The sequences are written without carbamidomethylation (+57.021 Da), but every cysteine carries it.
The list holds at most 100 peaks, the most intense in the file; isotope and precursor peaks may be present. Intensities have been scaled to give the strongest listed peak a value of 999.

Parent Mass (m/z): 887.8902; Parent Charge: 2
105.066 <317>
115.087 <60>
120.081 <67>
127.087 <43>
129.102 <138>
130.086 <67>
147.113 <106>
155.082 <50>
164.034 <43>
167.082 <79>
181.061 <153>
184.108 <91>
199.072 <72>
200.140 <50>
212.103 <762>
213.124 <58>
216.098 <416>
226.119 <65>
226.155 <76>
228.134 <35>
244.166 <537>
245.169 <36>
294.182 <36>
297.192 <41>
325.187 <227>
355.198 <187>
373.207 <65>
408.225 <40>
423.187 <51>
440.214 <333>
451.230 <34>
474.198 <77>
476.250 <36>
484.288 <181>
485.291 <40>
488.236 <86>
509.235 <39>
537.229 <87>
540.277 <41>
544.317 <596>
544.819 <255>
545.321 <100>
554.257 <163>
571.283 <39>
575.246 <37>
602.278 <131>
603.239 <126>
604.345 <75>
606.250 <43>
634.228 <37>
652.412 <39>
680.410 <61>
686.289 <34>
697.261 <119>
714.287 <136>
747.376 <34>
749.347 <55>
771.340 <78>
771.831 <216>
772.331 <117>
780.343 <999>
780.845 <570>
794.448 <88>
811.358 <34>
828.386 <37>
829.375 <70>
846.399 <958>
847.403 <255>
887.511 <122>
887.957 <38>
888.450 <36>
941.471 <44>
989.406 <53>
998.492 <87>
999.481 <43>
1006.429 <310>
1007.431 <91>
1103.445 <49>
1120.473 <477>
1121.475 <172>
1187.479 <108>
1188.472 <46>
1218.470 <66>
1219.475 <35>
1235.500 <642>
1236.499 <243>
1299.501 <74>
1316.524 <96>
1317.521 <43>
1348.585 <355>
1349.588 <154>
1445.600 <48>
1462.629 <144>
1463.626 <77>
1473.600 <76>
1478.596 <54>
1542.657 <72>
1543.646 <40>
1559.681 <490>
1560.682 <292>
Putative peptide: SQPNLDNCPFNDQ(+0.98)PK - confident, 99%
Modifications: deamidation on Q13; Mass error: +1.7 ppm; Matched intensity: 74%; Bonds covered: 13 of 14; Precursor neutral mass: 1773.766 Da
Peaks accounted for: imm(F) (120.081) | y1-H2O (129.102) | y1-NH3 (130.086) | y1 (147.113) | internal-PN-CO (184.108) | b2-NH3 (199.072) | internal-NL-CO (200.140) | internal-PN (212.103) | b2 (216.098) | internal-QP (226.119) | y2-H2O (226.155) | internal-NL (228.134) | y2 (244.166) | y2 M+1 (245.169) | internal-PNL (325.187) | y3-H2O (355.198) | y3 (373.207) | internal-PNLD (440.214) | internal-PFND (474.198) | y4 (488.236) | b5 (540.277) | internal-PNLDN (554.257) | y5 (602.278) | internal-PFNDQ(+0.98) (603.239) | internal-PNLDNC (714.287) | y6 (749.347) | y13-H2O^2 (771.340) | y13-NH3^2 (771.831) | y13-NH3^2 M+1 (772.331) | y13^2 (780.343) | y13^2 M+1 (780.845) | y7-H2O (828.386) | y7-NH3 (829.375) | y7 (846.399) | y7 M+1 (847.403) | y8-NH3 (989.406) | y8 (1006.429) | y8 M+1 (1007.431) | y9-NH3 (1103.445) | y9 (1120.473) | y9 M+1 (1121.475) | y10-NH3 (1218.470) | y10-NH3 M+1 (1219.475) | y10 (1235.500) | y10 M+1 (1236.499) | y11 (1348.585) | y11 M+1 (1349.588) | y12-NH3 (1445.600) | y12 (1462.629) | y12 M+1 (1463.626) | y13-NH3 (1542.657) | y13 (1559.681) | y13 M+1 (1560.682)

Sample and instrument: This one is from Homo sapiens. Sample conditions: material: stimulated saliva; extract: LysC and trypsin digest; method: nano-LC C18 reversed phase, Q Exactive HF, top12 DDA HCD. Peptides were generated by digestion with trypsin. Dissociation method: HCD.